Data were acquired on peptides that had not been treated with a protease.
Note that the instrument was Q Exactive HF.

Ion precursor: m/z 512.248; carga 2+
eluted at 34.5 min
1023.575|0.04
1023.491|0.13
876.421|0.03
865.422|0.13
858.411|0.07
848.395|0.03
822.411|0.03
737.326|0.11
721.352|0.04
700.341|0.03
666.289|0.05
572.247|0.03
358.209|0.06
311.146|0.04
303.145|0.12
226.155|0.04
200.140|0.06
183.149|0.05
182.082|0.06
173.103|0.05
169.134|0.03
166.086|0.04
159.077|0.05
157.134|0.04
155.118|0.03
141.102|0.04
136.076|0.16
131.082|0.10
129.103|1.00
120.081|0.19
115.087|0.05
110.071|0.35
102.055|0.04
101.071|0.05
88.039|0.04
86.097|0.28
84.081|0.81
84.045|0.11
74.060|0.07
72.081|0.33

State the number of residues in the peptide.
Number of residues: 9.

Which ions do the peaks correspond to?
{"166.086": "y1+", "303.145": "y2+", "666.289": "y5+", "737.326": "y6+", "865.422": "y7+", "159.077": "b2+", "358.209": "b4+", "721.352": "b7+", "858.411": "b8+", "848.395": "y7-NH3+", "131.082": "a2+", "1023.491": "p+", "84.045": "imm. E-H2O", "84.081": "imm. K-NH3", "102.055": "imm. E", "110.071": "imm. H", "120.081": "imm. F", "136.076": "imm. Y"}

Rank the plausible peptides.
SAKAAYEHF (0.99)

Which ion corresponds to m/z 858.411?
m/z 858.411 is identified as b8+, representing the first 8 residues (SAKAAYEH), charge 1+.

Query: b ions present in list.
b2, b4, b7 and b8.

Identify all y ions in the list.
y1, y2, y5, y6 and y7.